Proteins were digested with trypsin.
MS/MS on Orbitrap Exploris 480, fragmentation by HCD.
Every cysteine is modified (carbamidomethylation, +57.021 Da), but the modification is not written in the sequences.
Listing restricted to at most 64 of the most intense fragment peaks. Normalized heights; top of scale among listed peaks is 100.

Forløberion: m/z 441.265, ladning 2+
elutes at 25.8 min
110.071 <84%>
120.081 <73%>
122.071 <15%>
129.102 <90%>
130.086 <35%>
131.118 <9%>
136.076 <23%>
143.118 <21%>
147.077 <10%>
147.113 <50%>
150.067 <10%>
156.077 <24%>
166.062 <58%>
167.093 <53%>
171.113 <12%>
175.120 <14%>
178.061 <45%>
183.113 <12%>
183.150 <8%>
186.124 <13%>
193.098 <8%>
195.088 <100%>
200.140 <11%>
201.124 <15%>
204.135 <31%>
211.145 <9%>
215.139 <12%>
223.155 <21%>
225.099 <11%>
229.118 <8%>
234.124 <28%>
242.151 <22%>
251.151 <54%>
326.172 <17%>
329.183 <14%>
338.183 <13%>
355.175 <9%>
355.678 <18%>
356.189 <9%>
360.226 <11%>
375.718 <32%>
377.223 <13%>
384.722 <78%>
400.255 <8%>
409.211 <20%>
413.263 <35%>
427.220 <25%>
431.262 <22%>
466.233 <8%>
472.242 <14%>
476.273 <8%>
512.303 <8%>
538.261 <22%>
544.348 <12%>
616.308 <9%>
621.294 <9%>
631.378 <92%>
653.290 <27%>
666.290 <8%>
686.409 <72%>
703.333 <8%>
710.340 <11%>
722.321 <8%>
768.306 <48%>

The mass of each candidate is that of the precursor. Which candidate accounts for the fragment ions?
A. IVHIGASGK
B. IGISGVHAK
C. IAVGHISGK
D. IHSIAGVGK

Answer: D
b and y ions matched in the spectrum: 3 for A, 3 for B, 3 for C and 9 for D.

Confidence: 99%
Ion assignments: 147.113 y1 +K; 204.135 y2 +G; 360.226 y4 +GV; 431.262 y5 +A; 544.348 y6 +I; 631.378 y7 +S; 384.722 y8^2 +H; 251.151 b2 +IH; 338.183 b3 +S; 129.102 y1-H2O; 130.086 y1-NH3; 186.124 y2-H2O; 375.718 y8-H2O^2; 223.155 a2; 242.151 internal-IAG; 329.183 internal-SIAG; 110.071 immonium H